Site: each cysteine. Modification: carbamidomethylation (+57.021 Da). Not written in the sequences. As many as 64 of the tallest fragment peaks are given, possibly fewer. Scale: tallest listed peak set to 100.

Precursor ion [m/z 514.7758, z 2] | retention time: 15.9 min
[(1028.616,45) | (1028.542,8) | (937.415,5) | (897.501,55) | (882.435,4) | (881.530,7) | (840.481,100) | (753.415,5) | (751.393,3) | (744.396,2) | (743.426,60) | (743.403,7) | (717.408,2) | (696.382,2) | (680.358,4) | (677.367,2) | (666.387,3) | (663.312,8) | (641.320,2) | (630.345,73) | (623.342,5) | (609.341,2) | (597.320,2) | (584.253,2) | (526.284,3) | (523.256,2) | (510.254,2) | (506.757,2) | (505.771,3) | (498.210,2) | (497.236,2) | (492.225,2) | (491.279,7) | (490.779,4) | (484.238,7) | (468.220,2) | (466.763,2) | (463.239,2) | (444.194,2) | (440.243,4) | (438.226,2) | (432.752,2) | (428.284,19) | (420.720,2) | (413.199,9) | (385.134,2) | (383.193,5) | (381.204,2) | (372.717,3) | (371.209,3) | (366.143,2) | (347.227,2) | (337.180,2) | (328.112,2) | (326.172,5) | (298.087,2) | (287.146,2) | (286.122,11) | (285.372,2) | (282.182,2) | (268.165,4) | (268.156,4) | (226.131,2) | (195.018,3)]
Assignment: MGPLDSPLAK
Confidence: firm
Modified residues: none
Calculated mass: 1027.5372 Da
Precursor error: -0.2 ppm
Matched intensity: 66%
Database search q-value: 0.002
Protein's organism: Akkermansia muciniphila
Residues the ladder does not order: D5-S6, P7-A9
Fragment matches:
* 268.165 = int. GPL
* 282.182 = int. PLA
* 286.122 = b3
* 326.172 = int. PLD
* 383.193 = int. GPLD
* 413.199 = int. PLDS
* 428.284 = y4
* 505.771 = parent-H2O 2+
* 510.254 = int. PLDSP
* 630.345 = y6
* 743.426 = y7
* 840.481 = y8
* 882.435 = b9
* 897.501 = y9
* 1028.542 = parent

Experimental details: This one is from Akkermansia muciniphila ATCC BAA-835. Recorded for this sample: strain: ATCC BAA-835; treatment: monoculture; medium: BHI base medium; material: cell pellet; time: 24 h. Cleavage enzyme: trypsin. Data acquired on timsTOF Pro.